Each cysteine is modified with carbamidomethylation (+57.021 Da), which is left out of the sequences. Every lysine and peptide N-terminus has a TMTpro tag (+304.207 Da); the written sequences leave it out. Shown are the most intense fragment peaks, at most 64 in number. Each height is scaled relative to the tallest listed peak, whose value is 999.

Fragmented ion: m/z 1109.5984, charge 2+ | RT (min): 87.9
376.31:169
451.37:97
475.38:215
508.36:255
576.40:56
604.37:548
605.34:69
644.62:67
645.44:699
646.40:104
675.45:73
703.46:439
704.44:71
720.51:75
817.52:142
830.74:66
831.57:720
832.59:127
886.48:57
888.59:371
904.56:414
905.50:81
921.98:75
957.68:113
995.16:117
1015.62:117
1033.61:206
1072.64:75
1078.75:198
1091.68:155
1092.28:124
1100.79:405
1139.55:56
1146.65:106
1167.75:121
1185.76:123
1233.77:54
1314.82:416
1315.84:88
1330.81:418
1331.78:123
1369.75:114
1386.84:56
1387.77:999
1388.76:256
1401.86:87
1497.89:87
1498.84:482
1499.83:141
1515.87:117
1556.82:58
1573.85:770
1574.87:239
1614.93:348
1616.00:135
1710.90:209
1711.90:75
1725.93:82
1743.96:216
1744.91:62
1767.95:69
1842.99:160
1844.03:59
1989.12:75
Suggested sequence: AVEVQGPSLESGDHGK (99%)
Molecular formula: C83[13C]14H158N22[15N]4O32 | Explained intensity: 92% | Bond coverage: 14 of 15 | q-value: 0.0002 | Protein match: Neuroblast differentiation-associated protein AHNAK (AHNAK, Q09666) | Residues: 288-303 | Taxon: Homo sapiens | Neutral mass: 2217.182 Da | Residues the ladder does not order: G12-D13
Peak assignments:
mz,ion
1387.77,y11
1573.85,b13
831.57,b5
645.44,y3
604.37,b3
1498.84,y12-NH3
703.46,b4
1330.81,y10
1314.82,b10
904.56,y6
1100.79,precursor-H2O^2
888.59,b6
1614.93,y13
1388.76,y11 iso1
508.36,y2
1574.87,b13 iso1
1743.96,y14
475.38,b2
1710.90,b14
1033.61,y7
376.31,b1
1842.99,y15
817.52,y5
1499.83,y12-NH3 iso1
1616.00,y13 iso1
832.59,b5 iso1
1331.78,y10 iso1
1185.76,b9
1167.75,b9-H2O
1015.62,y7-H2O
1515.87,y12
1369.75,y11-H2O
957.68,a7
1146.65,y8
646.40,y3 iso1
451.37,y1
1315.84,b10 iso1
1497.89,y12-H2O
1401.86,b11
1725.93,y14-H2O
905.50,y6 iso1
921.98,y15^2
1711.90,b14 iso1
1072.64,b8
675.45,a4
704.44,b4 iso1
605.34,b3 iso1
1767.95,b15
1744.91,y14 iso1
1844.03,y15 iso1
1556.82,b13-NH3
886.48,y6-H2O
576.40,a3
1233.77,y9

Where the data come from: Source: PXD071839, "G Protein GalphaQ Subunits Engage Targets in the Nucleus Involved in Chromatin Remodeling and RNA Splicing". Biological source: Homo sapiens. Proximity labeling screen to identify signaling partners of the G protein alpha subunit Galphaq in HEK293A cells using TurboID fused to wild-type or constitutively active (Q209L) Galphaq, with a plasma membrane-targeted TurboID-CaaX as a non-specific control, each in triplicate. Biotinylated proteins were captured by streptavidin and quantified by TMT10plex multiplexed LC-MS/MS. Sample conditions: strain: HEK293A; material: cells; extract: streptavidin pulldown of biotinylated proteins; multiplexed conditions: Galphaq(Q209L)-TurboID, Galphaq(wild type)-TurboID, TurboID-CaaX control. The proteins had been digested by trypsin. Instrument: Orbitrap Fusion, CID. MS2 resolution: low (0.5 m/z tolerance).